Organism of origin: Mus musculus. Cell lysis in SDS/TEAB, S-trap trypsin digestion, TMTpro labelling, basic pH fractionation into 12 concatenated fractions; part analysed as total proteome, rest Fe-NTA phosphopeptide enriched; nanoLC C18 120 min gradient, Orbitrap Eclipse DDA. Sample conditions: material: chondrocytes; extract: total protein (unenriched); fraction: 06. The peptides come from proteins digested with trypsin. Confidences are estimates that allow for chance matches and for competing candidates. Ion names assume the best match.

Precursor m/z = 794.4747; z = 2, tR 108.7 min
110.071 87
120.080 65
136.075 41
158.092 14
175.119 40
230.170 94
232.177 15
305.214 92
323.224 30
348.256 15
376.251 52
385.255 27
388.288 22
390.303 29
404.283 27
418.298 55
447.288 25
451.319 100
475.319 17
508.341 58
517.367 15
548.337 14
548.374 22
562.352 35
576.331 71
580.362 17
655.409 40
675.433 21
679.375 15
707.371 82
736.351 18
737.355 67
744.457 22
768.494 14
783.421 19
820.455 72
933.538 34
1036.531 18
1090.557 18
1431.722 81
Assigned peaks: 120.080 -> imm. F | 305.214 -> intact tag | 348.256 -> a1 | 376.251 -> b1 | 447.288 -> b2 | 451.319 -> y1 | 508.341 -> y2 | 548.337 -> a3 | 576.331 -> b3 | 655.409 -> y3 | 679.375 -> a4 | 707.371 -> b4 | 768.494 -> y4 | 820.455 -> b5 | 933.538 -> b6
Best match: [TMTpro]-AAEMLLFGK[TMTpro] (confidence 99%)
Modifications: a TMTpro tag on the N-terminus and a TMTpro tag on K9 | Monoisotopic mass: 1586.9351 Da | Precursor mass error: -0.2 ppm | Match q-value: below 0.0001 | Measured neutral mass: 1586.935 Da | Order not fixed by the main ion series: none